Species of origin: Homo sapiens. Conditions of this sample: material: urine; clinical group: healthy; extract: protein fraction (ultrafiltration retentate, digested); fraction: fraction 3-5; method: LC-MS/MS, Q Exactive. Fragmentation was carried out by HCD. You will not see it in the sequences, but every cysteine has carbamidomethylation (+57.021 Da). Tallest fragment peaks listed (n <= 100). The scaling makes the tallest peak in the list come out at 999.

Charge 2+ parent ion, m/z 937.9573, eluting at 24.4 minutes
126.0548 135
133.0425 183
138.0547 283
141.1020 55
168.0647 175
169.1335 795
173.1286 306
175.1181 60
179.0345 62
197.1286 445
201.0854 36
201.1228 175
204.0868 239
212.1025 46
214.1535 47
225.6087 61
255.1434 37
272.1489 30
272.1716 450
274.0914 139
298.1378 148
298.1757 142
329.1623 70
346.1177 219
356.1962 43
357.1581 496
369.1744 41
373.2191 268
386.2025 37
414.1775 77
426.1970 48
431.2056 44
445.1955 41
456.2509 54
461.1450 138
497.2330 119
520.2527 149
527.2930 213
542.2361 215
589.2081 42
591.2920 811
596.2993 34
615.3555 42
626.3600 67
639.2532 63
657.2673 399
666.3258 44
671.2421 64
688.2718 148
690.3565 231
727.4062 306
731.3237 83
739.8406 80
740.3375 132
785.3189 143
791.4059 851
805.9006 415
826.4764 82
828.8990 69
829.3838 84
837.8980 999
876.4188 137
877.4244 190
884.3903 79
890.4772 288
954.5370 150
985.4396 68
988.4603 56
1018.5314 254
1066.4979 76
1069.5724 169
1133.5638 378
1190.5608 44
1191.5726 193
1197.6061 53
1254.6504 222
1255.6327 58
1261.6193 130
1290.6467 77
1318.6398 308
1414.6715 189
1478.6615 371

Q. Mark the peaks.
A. 133.04 = C(cam) immonium; 169.13 = int. PV-CO; 173.13 = a_2; 175.12 = y_1; 197.13 = int. PV; 201.12 = b_2; 255.14 = y_2-NH3; 272.17 = y_2; 298.18 = b_3; 346.12 = int. CGQ; 356.20 = y_3-NH3; 357.16 = int. PVC; 373.22 = y_3; 414.18 = int. PVCG; 461.15 = int. CGQD; 520.25 = y_4; 527.29 = y_5-CH4SO; 542.24 = int. PVCGQ; 591.29 = y_5; 626.36 = y_6-CH4SO; 657.27 = int. PVCGQD; 690.36 = y_6; 727.41 = y_7-CH4SO; 731.32 = y_13-NH3 2+; 739.84 = y_13 2+; 740.34 = y_13 2+ isotope; 791.41 = y_7; 805.90 = y_15-CH4SO 2+; 826.48 = y_8-CH4SO; 828.90 = y_15-H2O 2+; 829.38 = y_15-NH3 2+; 837.90 = y_15 2+; 890.48 = y_8; 954.54 = y_9-CH4SO; 985.44 = b_9; 1018.53 = y_9; 1066.50 = b_10-H2O; 1133.56 = y_10; 1261.62 = y_11; 1318.64 = y_12; 1414.67 = y_13-CH4SO; 1478.66 = y_13

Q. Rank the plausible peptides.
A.
  SIPVCGQDQVTVAM[+15.9949]TPR, 99%